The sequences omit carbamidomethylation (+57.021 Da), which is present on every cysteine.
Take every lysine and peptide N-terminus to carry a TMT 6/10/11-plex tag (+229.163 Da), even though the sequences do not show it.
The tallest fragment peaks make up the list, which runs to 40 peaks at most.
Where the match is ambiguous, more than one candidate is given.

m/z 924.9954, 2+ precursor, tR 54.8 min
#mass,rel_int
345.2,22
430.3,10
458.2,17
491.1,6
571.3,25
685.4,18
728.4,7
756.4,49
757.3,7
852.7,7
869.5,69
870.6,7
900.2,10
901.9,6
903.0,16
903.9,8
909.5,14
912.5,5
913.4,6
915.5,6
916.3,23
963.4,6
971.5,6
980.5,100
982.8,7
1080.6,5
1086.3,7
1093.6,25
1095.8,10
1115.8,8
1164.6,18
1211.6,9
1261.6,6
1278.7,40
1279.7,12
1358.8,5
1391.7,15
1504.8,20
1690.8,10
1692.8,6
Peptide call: DLLNALPNMFTNTR (99%)
Calculated monoisotopic mass: 1847.9767 Da
Error: -0.2 ppm
Cleavages seen: 9 of 13
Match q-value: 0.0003
Source protein: Protein transport protein Sec24B (SEC24B, O95487)
Precursor neutral mass: 1847.976 Da
Order not shown by the fragments: P7-N8, T11-R14
Matched peaks:
345.2,b_1
430.3,a_2
458.2,b_2
491.1,y_4
571.3,b_3
685.4,b_4
728.4,a_5
756.4,b_5
757.3,b_5 isotope
869.5,b_6
870.6,b_6 isotope
916.3,p-18^2
963.4,y_8-17
980.5,y_8
1080.6,b_8
1093.6,y_9
1164.6,y_10
1211.6,b_9
1261.6,y_11-17
1278.7,y_11
1279.7,y_11 isotope
1358.8,b_10
1391.7,y_12
1504.8,y_13

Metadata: Species: Homo sapiens. Recorded for this sample: material: cell line lysate. Digestion was done with trypsin. MS/MS on Orbitrap Fusion, fragmentation by CID. MS2 resolution: low (0.5 m/z tolerance).